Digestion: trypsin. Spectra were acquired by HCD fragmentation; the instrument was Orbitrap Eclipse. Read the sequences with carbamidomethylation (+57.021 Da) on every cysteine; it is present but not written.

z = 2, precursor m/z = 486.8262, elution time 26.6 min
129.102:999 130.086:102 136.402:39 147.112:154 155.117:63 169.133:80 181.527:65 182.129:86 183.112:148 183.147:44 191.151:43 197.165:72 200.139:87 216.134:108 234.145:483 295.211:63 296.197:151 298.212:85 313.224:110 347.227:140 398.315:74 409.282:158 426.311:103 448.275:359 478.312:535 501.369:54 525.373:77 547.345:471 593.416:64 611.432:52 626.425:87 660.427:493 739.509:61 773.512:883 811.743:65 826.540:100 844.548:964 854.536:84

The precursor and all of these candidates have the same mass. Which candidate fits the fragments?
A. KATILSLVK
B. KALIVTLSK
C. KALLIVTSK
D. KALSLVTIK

Choice B, KALIVTLSK.

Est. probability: 99%
Matched peaks: y1-H2O at 129.102 | y1-NH3 at 130.086 | y1 at 147.112 | b2-H2O at 182.129 | b2-NH3 at 183.112 | b2 at 200.139 | y2-H2O at 216.134 | y2 at 234.145 | b3-H2O at 295.211 | b3-NH3 at 296.197 | internal-ALI at 298.212 | b3 at 313.224 | y3 at 347.227 | a4 at 398.315 | b4-NH3 at 409.282 | b4 at 426.311 | y4 at 448.275 | p-NH3²⁺ at 478.312 | b5 at 525.373 | y5 at 547.345 | b6 at 626.425 | y6 at 660.427 | b7 at 739.509 | y7 at 773.512 | b8 at 826.540 | y8 at 844.548